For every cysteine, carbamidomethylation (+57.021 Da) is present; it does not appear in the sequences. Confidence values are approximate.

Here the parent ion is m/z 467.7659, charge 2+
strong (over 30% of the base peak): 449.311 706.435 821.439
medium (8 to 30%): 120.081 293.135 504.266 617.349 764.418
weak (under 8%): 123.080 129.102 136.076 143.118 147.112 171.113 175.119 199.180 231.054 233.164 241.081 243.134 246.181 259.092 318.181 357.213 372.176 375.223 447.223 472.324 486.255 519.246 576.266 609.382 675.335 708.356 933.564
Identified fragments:
y7 821.439
y6 764.418
y5 617.349
imm. F 120.081
y4 504.266
b2 171.113
y2 246.181
b3 318.181
a2 143.118
y3 375.223
y1 147.112
y3-H2O 357.213
y1-H2O 129.102
y4-H2O 486.255
int(IE) 243.134
int(GFIE) 447.223
int(IEE) 372.176
int(EE) 259.092
int(FIEE) 519.246
int(EE-H2O) 241.081
Possible identities: {"IGFIEEVK": 0.99}
Mods: none | Molecular formula: C44H71N9O13 | Monoisotopic mass: 933.5171 Da | Share of listed intensity explained: 64% | Cleavages seen: 7 of 7 | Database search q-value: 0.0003 | Precursor neutral mass: 933.517 Da

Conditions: The sample was sourced from Homo sapiens. Recorded for this sample: strain: Jurkat T cells with Raji B cells; material: cell lysate; extract: Strep-Tactin affinity purification of PD-1 complexes. Digest: trypsin. Instrument = Orbitrap Fusion Lumos. Note that fragments of known charge are reported as if singly charged.